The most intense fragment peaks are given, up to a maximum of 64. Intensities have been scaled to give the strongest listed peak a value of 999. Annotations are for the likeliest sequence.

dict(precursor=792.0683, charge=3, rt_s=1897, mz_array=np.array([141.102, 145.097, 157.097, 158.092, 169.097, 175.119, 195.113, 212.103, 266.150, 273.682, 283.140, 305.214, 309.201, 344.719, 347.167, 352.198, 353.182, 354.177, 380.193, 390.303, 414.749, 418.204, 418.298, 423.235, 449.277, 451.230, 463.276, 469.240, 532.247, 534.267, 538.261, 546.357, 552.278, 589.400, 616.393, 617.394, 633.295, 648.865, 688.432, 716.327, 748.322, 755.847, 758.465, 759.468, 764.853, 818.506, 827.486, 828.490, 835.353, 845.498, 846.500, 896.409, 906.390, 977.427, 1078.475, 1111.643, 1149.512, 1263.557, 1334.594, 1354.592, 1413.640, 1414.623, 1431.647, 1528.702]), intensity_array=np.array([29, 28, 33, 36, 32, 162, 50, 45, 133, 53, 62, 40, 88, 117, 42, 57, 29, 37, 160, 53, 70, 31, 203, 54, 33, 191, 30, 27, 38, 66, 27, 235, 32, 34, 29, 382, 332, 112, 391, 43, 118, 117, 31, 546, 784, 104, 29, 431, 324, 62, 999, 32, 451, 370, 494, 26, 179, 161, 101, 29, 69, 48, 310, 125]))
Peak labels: 175.119 y1 | 347.167 y3 | 418.204 y4 | 532.247 y5 | 633.295 y6 | 748.322 y7 | 835.353 y8 | 906.390 y9 | 977.427 y10 | 1078.475 y11 | 1149.512 y12 | 1263.557 y13 | 1334.594 y14 | 1431.647 y15 | 716.327 y15 2+ | 1528.702 y16 | 764.853 y16 2+ | 418.298 b1 | 546.357 b2 | 617.394 b3 | 688.432 b4 | 759.468 b5 | 846.500 b6 | 1111.643 b9 | 158.092 y1-NH3 | 1413.640 y15-H2O | 1414.623 y15-NH3 | 755.847 y16-H2O 2+ | 828.490 b6-H2O | 390.303 a1 | 589.400 a3 | 818.506 a6 | 141.102 internal PA-CO | 169.097 internal PA | 195.113 internal PP | 266.150 internal PPA | 283.140 internal PAN | 353.182 internal ASPP | 354.177 internal PANA | 380.193 internal PPAN | 451.230 internal PPANA | 552.278 internal PPANAT | 305.214 whole tag
Suggested sequence: [TMTpro]-IQAAASPPANATAASDTNAGDR
Confidence in the match: 99%
Modified residues: a TMTpro tag on the N-terminus
Calculated mass: 2373.1845 Da
Precursor error: -0.6 ppm
Matched intensity: 89%
Backbone bonds with an ion: 20 of 21
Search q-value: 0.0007
Source protein: Glycogen synthase kinase-3 beta (Gsk3b, Q9WV60)
Residues: 384-405
Residues the ladder does not order: G20-D21

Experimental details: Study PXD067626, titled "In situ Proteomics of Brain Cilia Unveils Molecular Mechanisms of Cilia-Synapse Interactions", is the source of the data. Source species: Mus musculus. For digestion, trypsin was used. Peptides were fragmented with HCD.